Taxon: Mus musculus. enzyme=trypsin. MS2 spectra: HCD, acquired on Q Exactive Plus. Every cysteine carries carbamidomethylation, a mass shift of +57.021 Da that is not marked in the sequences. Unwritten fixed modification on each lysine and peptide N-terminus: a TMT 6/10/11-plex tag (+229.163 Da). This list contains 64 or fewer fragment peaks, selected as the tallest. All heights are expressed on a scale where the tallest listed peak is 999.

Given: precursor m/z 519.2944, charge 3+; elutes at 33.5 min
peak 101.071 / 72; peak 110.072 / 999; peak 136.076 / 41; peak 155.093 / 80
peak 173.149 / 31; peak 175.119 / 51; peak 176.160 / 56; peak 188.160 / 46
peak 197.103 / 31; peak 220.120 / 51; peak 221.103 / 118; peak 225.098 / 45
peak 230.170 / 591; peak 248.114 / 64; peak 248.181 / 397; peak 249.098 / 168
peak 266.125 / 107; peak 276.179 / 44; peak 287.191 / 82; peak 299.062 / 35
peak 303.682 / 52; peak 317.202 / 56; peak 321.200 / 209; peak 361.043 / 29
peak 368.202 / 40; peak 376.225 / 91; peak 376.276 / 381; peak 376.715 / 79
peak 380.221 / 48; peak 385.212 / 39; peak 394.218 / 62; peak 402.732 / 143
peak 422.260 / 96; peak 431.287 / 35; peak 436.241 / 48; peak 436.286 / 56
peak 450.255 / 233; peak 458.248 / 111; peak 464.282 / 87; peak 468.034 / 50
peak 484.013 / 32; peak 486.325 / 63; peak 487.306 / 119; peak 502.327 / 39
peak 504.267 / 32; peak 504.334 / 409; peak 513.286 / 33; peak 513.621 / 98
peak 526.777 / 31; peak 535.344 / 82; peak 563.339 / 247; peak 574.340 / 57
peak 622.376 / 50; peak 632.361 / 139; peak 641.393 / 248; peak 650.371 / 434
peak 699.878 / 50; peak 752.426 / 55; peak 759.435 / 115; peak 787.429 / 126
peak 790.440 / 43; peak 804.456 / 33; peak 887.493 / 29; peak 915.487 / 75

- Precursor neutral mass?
  Neutral mass = 3 × (m/z − 1.00728) = 1554.861 Da.

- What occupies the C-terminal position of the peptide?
  Lysine (K)

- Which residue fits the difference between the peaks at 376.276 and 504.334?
  The difference is 128.058, which corresponds to glutamine (Q), residue mass 128.059.

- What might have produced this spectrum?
  GYISHQHQK
P(correct): 99%

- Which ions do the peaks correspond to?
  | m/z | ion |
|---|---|
| 101.07 | imm. Q |
| 110.07 | imm. H |
| 136.08 | imm. Y |
| 197.10 | int(SH-CO) |
| 225.10 | int(SH) |
| 230.17 | whole tag |
| 266.13 | int(HQ) |
| 287.19 | b1 |
| 321.20 | y3 2+ |
| 376.28 | y1 |
| 376.72 | y4-NH3 2+ |
| 385.21 | b5-H2O 2+ |
| 394.22 | b5 2+ |
| 422.26 | a2 |
| 450.26 | b2 |
| 458.25 | b6 2+ |
| 486.33 | y2-H2O |
| 487.31 | y2-NH3 |
| 504.33 | y2 |
| 513.62 | precursor-NH3 3+ |
| 526.78 | b7 2+ |
| 535.34 | a3 |
| 563.34 | b3 |
| 622.38 | a4 |
| 632.36 | b4-H2O |
| 641.39 | y3 |
| 650.37 | b4 |
| 752.43 | y4-NH3 |
| 759.44 | a5 |
| 787.43 | b5 |
| 887.49 | a6 |
| 915.49 | b6 |

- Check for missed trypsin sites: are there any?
  Missed cleavages: none.

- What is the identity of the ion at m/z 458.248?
  Ion b6 2+ is the peak at m/z 458.248: the first 6 residues (GYISHQ), charge 2+.